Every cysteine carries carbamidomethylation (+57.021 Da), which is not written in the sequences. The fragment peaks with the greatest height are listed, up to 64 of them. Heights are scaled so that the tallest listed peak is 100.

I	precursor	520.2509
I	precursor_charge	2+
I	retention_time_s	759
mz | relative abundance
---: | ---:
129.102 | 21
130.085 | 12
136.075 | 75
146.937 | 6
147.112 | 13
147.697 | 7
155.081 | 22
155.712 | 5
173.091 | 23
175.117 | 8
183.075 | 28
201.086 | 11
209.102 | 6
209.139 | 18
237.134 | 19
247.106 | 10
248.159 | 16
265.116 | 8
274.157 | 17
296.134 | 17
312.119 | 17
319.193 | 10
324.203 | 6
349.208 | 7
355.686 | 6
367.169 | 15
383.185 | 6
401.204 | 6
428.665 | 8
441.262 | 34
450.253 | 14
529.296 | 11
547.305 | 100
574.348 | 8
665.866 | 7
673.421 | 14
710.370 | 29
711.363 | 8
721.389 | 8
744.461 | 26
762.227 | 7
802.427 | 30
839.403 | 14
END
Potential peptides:
1. EAEYPTTTK | 0.99
Modified residues: none
Formula: C45H70N10O18
Calculated mass: 1038.4870 Da
Error: +0.3 ppm
Protein's organism: Caenorhabditis elegans
Matched peaks: 547.305 is y5, 136.075 is immonium Y, 710.370 is y6, 183.075 is b2-H2O, 173.091 is a2, 129.102 is y1-H2O, 312.119 is b3-H2O, 274.157 is y5++, 248.159 is y2, 839.403 is y7, 450.253 is y4, 147.112 is y1, 130.085 is y1-NH3, 529.296 is y5-H2O, 201.086 is b2, 349.208 is y3, 401.204 is int PTTT, 355.686 is y6++

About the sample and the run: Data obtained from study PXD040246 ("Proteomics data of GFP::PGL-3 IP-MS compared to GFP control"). The biological source of the sample is Caenorhabditis elegans. The sample: material: embryos; treatment: heat stress (26 °C); extract: GFP-Trap immunoprecipitation. Proteins were digested with trypsin. Precursors were fragmented using HCD; instrument: Orbitrap Exploris 480.